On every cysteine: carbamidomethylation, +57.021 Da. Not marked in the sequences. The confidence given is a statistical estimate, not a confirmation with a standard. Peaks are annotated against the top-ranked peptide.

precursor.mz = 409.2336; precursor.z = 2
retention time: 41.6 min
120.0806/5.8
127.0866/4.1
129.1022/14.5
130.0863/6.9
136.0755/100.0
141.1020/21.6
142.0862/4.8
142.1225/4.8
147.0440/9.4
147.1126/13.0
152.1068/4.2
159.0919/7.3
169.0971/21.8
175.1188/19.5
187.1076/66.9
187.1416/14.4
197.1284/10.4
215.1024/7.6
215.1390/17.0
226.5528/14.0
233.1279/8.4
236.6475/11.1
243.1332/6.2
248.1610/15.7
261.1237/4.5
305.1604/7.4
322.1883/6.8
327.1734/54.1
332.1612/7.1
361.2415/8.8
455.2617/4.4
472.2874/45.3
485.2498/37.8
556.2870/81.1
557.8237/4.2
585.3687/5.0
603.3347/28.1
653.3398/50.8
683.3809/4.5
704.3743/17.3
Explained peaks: y1 +R 175.1188 | y4 +PIS 472.2874 | y4 2+ 236.6475 | y6 +TM 704.3743 | b2 +LT 215.1390 | y4-NH3 455.2617 | b2-H2O 197.1284 | a2 187.1416
Proposed peptide: LTMPISR
Match confidence: 95%
PTMs: none
Monoisotopic mass: 816.4528 Da
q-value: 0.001
Source protein: Permease (DUF2074) (Ferpe_0802, H9UBM5)
Taxon: Fervidobacterium pennivorans
Order not shown by the fragments: P4-S6

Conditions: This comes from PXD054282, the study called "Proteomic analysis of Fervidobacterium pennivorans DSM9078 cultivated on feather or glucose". Origin (species): Fervidobacterium pennivorans DSM 9078. Experimental condition: strain: DSM 9078; genome: CP003260. The digestion used trypsin. Source instrument: Orbitrap Exploris 480.